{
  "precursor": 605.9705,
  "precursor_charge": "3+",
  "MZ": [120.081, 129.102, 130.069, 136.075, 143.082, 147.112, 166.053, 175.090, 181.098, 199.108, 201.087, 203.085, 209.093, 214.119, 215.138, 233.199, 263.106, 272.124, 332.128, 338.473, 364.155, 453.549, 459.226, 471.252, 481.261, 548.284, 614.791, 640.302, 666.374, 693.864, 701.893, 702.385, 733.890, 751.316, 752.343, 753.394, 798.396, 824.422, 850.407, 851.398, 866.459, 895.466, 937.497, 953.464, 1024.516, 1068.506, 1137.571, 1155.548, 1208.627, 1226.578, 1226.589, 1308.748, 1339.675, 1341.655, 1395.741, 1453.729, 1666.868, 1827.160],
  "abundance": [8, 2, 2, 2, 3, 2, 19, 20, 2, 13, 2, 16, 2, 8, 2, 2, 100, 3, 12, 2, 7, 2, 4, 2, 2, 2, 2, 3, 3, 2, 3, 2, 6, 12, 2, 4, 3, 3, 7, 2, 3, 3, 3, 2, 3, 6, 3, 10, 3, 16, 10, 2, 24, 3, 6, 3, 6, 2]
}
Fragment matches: y1 = 166.053, y2 = 263.106, y3 = 364.155, b2 = 203.085, b3 = 332.128, b11 = 1155.548, b12 = 1226.589, b13 = 1339.675, y2-CH4SO = 199.108, y4-H2O = 459.226, y13-H2O = 1395.741, y14-H2O^2+ = 733.890, a2 = 175.090, internal AA = 143.082, internal AE = 201.087, internal LT = 215.138, internal AEA = 272.124
Likeliest peptide: MAEAALDRPAEALLTPM[+15.9949]
Assignment confidence: very high, 98%
Other contenders: none found
Modifications: oxidation on M17; Formula: C77H130N20O26S2; Mass error: -0.5 ppm; Bonds covered: 8 of 16; Protein: Fatty acid synthase (LOC113498344, A0A7E5W0P0); Location: 1165-1181; Protein's organism: Trichoplusia ni; Cleavage: one end was not made by the enzyme; Order taken from the database: M1-A2, A4-E11

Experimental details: The study's record names Spodoptera frugiperda and Trichoplusia ni. Peptides were produced with trypsin as the protease. Fragment peaks have been charge-reduced to 1+ wherever their charge could be determined.